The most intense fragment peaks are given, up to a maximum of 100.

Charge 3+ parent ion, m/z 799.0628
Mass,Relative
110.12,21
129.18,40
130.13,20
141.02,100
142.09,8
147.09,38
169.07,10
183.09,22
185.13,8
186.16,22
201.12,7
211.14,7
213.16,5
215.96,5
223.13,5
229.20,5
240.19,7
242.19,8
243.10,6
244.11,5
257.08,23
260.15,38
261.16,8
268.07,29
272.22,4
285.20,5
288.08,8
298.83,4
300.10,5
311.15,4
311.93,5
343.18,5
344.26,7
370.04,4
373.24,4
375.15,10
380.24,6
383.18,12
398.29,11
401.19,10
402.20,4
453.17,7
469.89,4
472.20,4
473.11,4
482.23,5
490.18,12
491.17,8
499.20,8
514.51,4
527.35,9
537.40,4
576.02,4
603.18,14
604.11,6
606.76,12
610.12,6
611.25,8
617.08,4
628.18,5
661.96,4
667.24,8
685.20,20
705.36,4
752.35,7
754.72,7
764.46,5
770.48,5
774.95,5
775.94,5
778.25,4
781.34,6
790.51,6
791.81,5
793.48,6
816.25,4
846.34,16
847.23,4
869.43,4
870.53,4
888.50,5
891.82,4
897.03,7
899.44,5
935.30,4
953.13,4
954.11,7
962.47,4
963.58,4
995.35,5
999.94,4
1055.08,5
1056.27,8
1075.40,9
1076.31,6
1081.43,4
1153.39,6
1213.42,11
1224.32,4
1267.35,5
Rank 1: K(cam)VLESAIANAEHNDGADIDDLK, probability 80% / (cam)-KVLESAIANAEHNDGADIDDLK, probability 5%
The fragments leave the site open.
Ions assigned (best match): 110.12 -> imm H | 129.18 -> y1-H2O | 147.09 -> y1 | 257.08 -> a2 | 260.15 -> y2 | 268.07 -> b2-NH3 | 285.20 -> b2 | 375.15 -> y3 | 380.24 -> b3-H2O | 398.29 -> b3 | 490.18 -> y4 | 499.20 -> a4 | 527.35 -> b4 | 603.18 -> y5 | 604.11 -> y5 isotope | 606.76 -> y11^2+ | 685.20 -> b6 | 781.34 -> b7-NH3 | 846.34 -> y8 | 847.23 -> y8 isotope | 869.43 -> b8 | 1075.40 -> y10 | 1076.31 -> y10 isotope

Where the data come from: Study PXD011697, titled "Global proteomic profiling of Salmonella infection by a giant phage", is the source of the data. Organism(s): Salmonella phage SPN3US. The sample: material: cells; medium: M9CA medium with glucose. Proteins were subjected to digestion with trypsin. The mass spectrometer used for acquisition was Orbitrap Fusion Lumos. Expect fragment mass errors of up to 0.5 m/z.